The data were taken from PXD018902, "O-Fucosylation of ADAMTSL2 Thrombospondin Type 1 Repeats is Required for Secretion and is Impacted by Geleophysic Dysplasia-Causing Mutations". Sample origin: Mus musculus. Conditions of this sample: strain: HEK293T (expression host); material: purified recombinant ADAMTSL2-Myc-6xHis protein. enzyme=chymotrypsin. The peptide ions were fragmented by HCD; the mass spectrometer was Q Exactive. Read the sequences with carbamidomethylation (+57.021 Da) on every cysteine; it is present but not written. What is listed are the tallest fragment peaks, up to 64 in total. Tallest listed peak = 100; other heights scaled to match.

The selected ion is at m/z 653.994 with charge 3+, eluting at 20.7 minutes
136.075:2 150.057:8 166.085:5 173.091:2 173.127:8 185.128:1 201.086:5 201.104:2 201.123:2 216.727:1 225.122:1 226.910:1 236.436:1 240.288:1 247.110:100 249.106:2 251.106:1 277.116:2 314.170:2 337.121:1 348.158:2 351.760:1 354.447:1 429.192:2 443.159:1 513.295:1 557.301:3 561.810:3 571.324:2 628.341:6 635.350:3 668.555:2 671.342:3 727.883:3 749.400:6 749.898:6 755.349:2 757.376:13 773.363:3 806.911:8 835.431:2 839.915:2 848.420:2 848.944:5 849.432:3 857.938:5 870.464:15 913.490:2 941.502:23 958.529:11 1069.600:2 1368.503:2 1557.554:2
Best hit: ESRALAEIAKAELDDTPM
Chance of being right: 0.99
Also possible: -
Mods: none; Formula: C82H138N22O31S; Calculated monoisotopic mass: 1958.9619 Da; Cleavages seen: 11 of 17; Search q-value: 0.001; Specificity: one end was not made by the enzyme; Residues the ladder does not order: E1-L5, A11-E12, L13-D14
Fragment ions:
- 247.11: y2
- 941.50: b9
- 870.46: b8
- 757.38: b7
- 806.91: b15++
- 150.06: y1
- 628.34: b6
- 749.90: b14++ iso1
- 749.40: b14++
- 201.09: internal-AE
- 557.30: b5
- 635.35: b12++
- 561.81: b11-H2O++
- 848.42: b16-H2O++
- 348.16: y3
- 1069.60: b10
- 173.09: internal-AE-CO
- 314.17: internal-LAE
- 185.13: internal-AL